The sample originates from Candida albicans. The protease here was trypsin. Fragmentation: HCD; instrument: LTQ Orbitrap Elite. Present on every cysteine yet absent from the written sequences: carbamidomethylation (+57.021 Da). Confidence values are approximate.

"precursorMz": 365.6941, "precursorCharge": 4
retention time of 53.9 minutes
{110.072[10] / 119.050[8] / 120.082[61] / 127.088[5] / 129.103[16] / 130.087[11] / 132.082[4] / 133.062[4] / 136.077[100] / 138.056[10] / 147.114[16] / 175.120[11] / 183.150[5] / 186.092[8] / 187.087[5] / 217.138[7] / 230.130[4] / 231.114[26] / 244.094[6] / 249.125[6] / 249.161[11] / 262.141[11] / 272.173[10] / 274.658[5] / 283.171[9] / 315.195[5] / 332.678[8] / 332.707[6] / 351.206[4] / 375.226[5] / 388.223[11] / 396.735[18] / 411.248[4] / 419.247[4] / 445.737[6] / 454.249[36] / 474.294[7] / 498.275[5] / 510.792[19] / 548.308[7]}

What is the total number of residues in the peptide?
11 residues long.

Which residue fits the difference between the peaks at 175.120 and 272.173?
The gap amounts to 97.053; the matching residue is proline (P) at residue mass 97.053.

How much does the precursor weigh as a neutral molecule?
(m/z − 1.00728) × 4 = 1458.747 Da.

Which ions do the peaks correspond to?
175.12 is y1 | 272.17 is y2 | 283.17 is y4++ | 332.71 is y5++ | 396.74 is y6++ | 454.25 is y7++ | 510.79 is y8++ | 411.25 is y3-NH3 | 548.31 is y4-NH3 | 274.66 is y4-NH3++ | 388.22 is y6-NH3++ | 445.74 is y7-NH3++ | 249.13 is a2 | 244.09 is int. DQ | 110.07 is imm. H | 120.08 is imm. F | 136.08 is imm. Y

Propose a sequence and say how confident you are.
EFYLDQVHRPR
Posterior probability: 99%